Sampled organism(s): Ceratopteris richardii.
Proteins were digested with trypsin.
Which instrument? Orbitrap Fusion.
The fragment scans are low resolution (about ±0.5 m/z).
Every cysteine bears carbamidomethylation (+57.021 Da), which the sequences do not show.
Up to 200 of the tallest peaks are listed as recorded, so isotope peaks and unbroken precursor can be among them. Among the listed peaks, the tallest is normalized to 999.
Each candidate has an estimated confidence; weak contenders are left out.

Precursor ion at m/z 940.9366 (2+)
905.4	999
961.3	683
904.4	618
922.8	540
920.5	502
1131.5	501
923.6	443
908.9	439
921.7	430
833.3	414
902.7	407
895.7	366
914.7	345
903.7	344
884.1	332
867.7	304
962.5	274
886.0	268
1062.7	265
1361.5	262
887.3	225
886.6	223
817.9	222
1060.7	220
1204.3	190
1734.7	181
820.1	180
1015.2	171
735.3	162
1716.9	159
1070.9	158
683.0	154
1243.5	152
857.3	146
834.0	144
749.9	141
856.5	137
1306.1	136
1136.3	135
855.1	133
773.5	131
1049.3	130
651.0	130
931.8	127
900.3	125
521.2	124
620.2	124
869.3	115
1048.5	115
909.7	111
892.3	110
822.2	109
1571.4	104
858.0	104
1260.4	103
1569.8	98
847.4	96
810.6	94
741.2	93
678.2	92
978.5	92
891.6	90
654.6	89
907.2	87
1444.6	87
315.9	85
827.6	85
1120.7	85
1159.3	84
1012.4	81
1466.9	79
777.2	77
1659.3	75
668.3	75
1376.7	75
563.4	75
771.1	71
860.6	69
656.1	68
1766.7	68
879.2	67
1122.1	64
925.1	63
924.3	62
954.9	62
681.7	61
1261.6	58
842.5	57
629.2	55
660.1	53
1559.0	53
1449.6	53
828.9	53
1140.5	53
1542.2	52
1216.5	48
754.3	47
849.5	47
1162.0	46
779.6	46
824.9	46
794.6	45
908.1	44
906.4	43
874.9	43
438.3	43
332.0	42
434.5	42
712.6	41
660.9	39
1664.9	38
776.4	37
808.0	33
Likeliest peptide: M(ox)VGESTEAVGAGVGGGSSNAK
How sure: very high, 99%
Mods: oxidation on M1 | Theoretical neutral mass: 1879.8582 Da | Precursor error: +0.3 ppm | Share of listed intensity explained: 31% | Bond coverage: 15 of 20 | Neutral mass: 1879.859 Da
Explained peaks: y3 at 332.0 | y6 at 563.4 | y7 at 620.2 | y9 at 776.4 | y19 2+ at 817.9 | y10 at 833.3 | y20 2+ at 867.7 | a9 at 892.3 | y11 at 904.4 | b9 at 920.5 | p-H2O 2+ at 931.8 | y12 at 961.3 | y12 isotope at 962.5 | b11 at 1048.5 | y13 at 1060.7 | y14 at 1131.5 | b13 at 1204.3 | b14-H2O or y15-NH3 at 1243.5 | y15 at 1260.4 | y16 at 1361.5 | b17-H2O at 1444.6 | y20-NH3 or b20-H2O at 1716.9 | b20 at 1734.7